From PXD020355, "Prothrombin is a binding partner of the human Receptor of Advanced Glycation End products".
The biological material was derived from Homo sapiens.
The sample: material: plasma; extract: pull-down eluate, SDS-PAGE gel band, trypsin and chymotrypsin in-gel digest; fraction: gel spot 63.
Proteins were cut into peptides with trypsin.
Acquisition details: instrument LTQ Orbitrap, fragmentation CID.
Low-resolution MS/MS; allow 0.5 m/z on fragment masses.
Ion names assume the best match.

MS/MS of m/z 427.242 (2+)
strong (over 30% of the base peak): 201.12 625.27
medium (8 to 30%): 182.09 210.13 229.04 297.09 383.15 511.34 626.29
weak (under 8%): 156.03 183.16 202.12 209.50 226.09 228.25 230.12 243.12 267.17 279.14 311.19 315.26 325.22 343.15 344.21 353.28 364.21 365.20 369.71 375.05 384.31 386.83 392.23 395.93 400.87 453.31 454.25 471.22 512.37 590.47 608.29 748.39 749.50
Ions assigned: y3 (383.15), y5 (625.27), b2 (229.04), b4 (471.22), y2-H2O (228.25), a2 (201.12), y3 M+1 (384.31), y5 M+1 (626.29)
Ranking:
  DILEHVK (confidence 99%)
From protein: Apolipoprotein B-100 (APOB, P04114); Protein's organism: Homo sapiens; Measured neutral mass: 852.469 Da; Peptide ends: one end was not made by the enzyme; Order not shown by the fragments: D1-I2, L3-E4, H5-K7